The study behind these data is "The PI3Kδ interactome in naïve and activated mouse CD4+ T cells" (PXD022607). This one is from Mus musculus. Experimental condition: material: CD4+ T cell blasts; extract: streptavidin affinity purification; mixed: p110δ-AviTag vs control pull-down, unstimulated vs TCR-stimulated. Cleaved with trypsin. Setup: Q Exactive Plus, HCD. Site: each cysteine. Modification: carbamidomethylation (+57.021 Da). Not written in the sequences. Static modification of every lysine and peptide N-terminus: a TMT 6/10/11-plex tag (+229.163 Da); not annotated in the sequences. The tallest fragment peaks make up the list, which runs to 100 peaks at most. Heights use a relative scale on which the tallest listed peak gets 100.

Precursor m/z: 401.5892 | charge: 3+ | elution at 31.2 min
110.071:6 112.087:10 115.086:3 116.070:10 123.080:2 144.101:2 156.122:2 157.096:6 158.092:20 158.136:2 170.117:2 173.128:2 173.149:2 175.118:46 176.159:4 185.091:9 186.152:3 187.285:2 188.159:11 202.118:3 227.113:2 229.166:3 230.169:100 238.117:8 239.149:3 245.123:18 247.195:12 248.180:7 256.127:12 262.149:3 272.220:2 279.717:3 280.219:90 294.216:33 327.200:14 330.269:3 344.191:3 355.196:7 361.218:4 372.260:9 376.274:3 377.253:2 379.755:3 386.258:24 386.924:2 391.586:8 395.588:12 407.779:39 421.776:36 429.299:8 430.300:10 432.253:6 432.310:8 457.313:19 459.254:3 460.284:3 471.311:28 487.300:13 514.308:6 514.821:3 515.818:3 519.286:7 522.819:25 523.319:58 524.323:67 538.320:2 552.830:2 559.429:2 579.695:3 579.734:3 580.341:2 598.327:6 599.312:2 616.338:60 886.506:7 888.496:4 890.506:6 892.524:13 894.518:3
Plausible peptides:
1) KPSAVSR [99%]
Monoisotopic mass: 1201.7549 Da | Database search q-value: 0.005 | Residues whose order the peaks leave open: none
Fragment matches:
* 112.087 = Imm-R-17
* 158.092 = y1-17
* 175.118 = y1
* 230.169 = cleaved tag
* 238.117 = int(PSA-18)
* 245.123 = y2-17
* 256.127 = int(PSA)
* 262.149 = y2
* 294.216 = b1(2+)
* 344.191 = y3-17
* 355.196 = int(PSAV)
* 361.218 = y3
* 377.253 = b3-18(2+)
* 386.258 = b3(2+)
* 395.588 = precursor-18(3+)
* 421.776 = b4(2+)
* 432.253 = y4
* 471.311 = b5(2+)
* 514.821 = b6(2+)
* 519.286 = y5
* 559.429 = a1
* 598.327 = y6-18
* 599.312 = y6-17
* 616.338 = y6